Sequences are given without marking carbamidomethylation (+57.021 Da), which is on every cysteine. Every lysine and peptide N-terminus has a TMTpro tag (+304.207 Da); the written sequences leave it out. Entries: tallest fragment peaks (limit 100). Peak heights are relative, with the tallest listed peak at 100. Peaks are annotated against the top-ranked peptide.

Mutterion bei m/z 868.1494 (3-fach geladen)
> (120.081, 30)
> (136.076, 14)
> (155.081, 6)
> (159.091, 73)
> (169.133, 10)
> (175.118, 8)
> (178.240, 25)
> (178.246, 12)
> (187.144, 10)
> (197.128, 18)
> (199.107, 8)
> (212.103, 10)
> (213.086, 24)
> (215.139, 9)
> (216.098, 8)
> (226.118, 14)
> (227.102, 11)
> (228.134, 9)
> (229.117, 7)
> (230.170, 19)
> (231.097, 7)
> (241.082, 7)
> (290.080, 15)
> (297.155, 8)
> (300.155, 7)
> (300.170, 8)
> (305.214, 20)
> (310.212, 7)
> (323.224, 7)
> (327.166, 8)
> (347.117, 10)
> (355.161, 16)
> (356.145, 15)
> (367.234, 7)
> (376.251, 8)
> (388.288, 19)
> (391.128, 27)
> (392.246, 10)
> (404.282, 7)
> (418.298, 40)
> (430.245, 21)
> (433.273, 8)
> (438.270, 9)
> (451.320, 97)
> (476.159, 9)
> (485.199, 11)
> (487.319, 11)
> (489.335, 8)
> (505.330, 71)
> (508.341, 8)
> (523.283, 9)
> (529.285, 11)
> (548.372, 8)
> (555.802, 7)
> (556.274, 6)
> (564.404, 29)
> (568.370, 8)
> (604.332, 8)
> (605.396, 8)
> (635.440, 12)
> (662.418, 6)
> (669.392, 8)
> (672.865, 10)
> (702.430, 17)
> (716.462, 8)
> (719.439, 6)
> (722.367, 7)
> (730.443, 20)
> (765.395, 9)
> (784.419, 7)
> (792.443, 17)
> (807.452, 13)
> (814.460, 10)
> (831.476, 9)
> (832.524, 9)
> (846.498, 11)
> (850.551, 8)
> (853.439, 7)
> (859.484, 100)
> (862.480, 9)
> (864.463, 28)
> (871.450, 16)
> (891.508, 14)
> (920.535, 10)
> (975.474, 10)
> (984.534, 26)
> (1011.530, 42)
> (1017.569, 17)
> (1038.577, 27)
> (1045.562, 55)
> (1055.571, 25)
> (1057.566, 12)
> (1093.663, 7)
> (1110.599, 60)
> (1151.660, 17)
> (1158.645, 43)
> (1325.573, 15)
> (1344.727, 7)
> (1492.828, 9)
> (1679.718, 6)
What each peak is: 120.08 = Imm-F | 305.21 = whole tag | 310.21 = int(PVI) | 438.27 = int(PVIQ) | 451.32 = y(1) | 564.40 = y(2) | 635.44 = y(3) | 765.40 = b(4) | 862.48 = prec-NH3+++ | 864.46 = b(5) | 984.53 = y(6) | 1011.53 = b(6) | 1055.57 = y(7) | 1110.60 = b(7) | 1492.83 = y(11)
Best match: ETETVFVPVIQAGM(diox)EALK 85% or another sequence or form 15%
Modified residues: dioxidation on M14
Theoretical neutral mass: 2601.4221 Da
Mass error: +1.6 ppm
Bond coverage: 9 of 17
Species: Homo sapiens
Observed mass: 2601.426 Da
Order not fixed by the main ion series: E1-T4, P8-Q11, G13-E15

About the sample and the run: The sample comes from Homo sapiens. Sample conditions: strain: GSC456; material: glioblastoma stem cells; health: glioblastoma; fraction: 04. Peptides were generated by digestion with trypsin. Which instrument and fragmentation? Orbitrap Fusion Lumos and HCD.